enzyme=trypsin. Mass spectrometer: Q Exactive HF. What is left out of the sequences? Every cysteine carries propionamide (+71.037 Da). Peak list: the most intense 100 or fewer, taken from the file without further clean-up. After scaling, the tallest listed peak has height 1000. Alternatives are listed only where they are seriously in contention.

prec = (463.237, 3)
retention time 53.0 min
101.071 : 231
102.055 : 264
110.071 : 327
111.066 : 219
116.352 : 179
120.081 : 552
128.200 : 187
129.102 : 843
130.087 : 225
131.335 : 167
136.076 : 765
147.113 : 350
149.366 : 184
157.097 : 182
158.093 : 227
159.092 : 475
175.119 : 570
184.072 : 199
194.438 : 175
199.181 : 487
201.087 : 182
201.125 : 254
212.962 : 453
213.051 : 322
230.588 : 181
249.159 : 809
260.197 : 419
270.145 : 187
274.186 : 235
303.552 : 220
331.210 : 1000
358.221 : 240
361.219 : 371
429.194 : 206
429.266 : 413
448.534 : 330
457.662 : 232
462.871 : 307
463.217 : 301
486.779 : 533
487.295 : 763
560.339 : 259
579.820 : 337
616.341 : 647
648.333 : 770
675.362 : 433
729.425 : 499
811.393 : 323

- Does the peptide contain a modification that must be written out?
  The answer is no.

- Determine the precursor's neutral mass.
  Result 1386.689 Da; calc: (m/z − 1.00728) × 3.

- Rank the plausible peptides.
  NDWDKLEGVGVR - 0.99

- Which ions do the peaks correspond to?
  102.055	imm. E
158.093	y1-NH3
159.092	imm. W
175.119	y1
213.051	b2-NH3
274.186	y2
331.210	y3
429.266	y8²⁺
486.779	y9²⁺
487.295	y5
579.820	y10²⁺
616.341	y6
729.425	y7

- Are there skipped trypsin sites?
  1 in total, after K5.